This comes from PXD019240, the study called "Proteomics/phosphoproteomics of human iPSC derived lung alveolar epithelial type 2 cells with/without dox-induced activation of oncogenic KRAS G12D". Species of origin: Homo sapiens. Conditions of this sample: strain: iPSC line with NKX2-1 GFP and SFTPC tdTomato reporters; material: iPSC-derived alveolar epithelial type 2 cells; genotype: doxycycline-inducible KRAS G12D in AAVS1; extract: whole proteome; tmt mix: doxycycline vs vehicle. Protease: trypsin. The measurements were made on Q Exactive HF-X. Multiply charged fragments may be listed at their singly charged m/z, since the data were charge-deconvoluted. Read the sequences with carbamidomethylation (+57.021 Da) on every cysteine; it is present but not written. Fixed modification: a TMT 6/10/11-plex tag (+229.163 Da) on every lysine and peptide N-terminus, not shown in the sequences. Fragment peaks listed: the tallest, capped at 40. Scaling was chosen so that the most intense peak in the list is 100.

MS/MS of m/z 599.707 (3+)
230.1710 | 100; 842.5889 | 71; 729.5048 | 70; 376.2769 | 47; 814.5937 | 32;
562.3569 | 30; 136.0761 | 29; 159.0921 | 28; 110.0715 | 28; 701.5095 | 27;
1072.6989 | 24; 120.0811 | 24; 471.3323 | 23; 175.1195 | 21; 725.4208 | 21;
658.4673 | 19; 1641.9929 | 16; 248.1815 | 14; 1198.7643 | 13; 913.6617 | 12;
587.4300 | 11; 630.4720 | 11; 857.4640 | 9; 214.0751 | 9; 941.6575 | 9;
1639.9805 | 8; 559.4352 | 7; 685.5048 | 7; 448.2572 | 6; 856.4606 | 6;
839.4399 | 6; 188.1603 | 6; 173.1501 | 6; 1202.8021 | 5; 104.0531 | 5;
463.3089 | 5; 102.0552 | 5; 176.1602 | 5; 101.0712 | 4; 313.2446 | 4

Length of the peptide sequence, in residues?
9 amino acid residues.

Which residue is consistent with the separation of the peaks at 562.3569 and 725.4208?
With a residue mass of 163.0633, tyrosine (Y) matches the gap of 163.0639.

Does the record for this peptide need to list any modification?
Negative.

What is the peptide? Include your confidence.
#1 KAALVMYWK (prob. 99%)

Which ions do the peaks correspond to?
104.05: M immonium; 136.08: Y immonium; 159.09: W immonium; 230.17: whole tag; 376.28: y1; 471.33: b5++; 559.44: a1; 562.36: y2; 587.43: b1; 630.47: a2; 658.47: b2; 701.51: a3; 725.42: y3; 729.50: b3; 814.59: a4; 839.44: y4-NH3; 842.59: b4; 856.46: y4; 913.66: a5; 941.66: b5; 1072.70: b6

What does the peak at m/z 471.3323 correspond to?
m/z 471.3323 is labelled b5++, which refers to the first 5 residues (KAALV), charge 2+.